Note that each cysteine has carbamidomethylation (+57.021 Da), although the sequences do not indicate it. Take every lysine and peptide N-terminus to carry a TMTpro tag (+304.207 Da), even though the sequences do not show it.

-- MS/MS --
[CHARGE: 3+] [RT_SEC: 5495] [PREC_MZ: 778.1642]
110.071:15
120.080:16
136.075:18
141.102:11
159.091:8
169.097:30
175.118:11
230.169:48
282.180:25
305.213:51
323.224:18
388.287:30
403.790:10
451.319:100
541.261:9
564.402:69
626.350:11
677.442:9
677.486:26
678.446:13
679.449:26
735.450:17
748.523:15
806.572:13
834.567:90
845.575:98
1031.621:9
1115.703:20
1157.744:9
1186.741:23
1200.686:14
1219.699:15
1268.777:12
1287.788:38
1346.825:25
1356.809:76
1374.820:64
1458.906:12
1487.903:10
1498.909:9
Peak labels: y1 = 451.319; y2 = 564.402; y3 = 677.486; y4 = 748.523; y5 = 845.575; y12 = 1498.909; b2 = 834.567; b5 = 1115.703; b6 = 1186.741; b7 = 1287.788; b8 = 1374.820; b9 = 1487.903; b8-H2O = 1356.809; b9-H2O++ = 735.450; a2 = 806.572; a8 = 1346.825; int PA-CO = 141.102; int PA = 169.097; int IPA = 282.180; int PPSATS = 541.261; cleaved tag = 305.213
Possible identities:
1. PKPPSATSIPAILK	99%
Formula: C90[13C]21H189N19[15N]6O27
Error: -0.2 ppm
Backbone bonds with an ion: 10 of 13
Organism: Mus musculus
Observed mass: 2331.471 Da
Stretches of unproven order: P1-K2, P3-S5

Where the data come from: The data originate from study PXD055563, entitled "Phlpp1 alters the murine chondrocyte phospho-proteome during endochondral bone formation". The sample comes from Mus musculus. Conditions of this sample: material: chondrocytes; extract: total protein (unenriched); fraction: 11. Enzyme: trypsin. Note that the instrument was Orbitrap Fusion Lumos.